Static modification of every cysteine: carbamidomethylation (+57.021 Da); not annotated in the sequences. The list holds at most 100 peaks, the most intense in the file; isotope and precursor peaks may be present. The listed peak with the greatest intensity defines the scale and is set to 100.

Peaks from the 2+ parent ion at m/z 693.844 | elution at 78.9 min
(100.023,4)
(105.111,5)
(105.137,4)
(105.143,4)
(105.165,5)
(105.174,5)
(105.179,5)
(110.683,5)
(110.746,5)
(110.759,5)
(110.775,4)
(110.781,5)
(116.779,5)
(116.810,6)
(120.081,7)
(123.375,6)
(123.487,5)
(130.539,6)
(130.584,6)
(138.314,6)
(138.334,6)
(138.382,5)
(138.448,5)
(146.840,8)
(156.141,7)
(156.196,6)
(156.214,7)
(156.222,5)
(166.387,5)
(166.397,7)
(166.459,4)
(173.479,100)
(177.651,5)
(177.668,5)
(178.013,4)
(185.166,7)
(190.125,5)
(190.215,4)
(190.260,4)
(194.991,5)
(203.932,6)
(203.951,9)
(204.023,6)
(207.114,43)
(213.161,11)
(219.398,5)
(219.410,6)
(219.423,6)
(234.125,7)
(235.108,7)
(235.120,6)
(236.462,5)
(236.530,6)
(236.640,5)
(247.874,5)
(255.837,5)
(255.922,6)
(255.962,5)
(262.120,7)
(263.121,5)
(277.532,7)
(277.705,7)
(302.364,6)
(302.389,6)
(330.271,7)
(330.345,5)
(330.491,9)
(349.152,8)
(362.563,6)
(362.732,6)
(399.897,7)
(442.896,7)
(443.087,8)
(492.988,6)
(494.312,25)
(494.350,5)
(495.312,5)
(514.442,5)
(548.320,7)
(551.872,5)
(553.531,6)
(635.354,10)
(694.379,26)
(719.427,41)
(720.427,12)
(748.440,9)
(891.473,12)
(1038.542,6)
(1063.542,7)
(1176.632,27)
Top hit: SFNFGDPQPHIK, 90%
Formula: C64H91N17O18 | Calculated monoisotopic mass: 1385.6728 Da | Matched intensity: 21% | Species: Nitratidesulfovibrio vulgaris | Order taken from the database: S1-F2, G5-D6, P7-Q8, P9-K12
Fragment ions: 120.081 [imm F], 207.114 [a2], 235.108 [b2], 349.152 [b3], 494.312 [y4], 495.312 [y4 isotope], 719.427 [y6], 720.427 [y6 isotope], 891.473 [y8], 1038.542 [y9]

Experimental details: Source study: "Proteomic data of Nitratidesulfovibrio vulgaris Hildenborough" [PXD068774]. This sample is of Nitratidesulfovibrio vulgaris str. Hildenborough origin. Experimental condition: strain: Hildenborough DSM 644; material: whole cell pellet; treatment: no sulfamethoxazole; dose: 0 µM; medium: hydrogen, acetate, sulfate; time: day 31, late stationary phase; extract: tryptic digest of crude extract. enzyme=trypsin. Instrument: Orbitrap Fusion, HCD.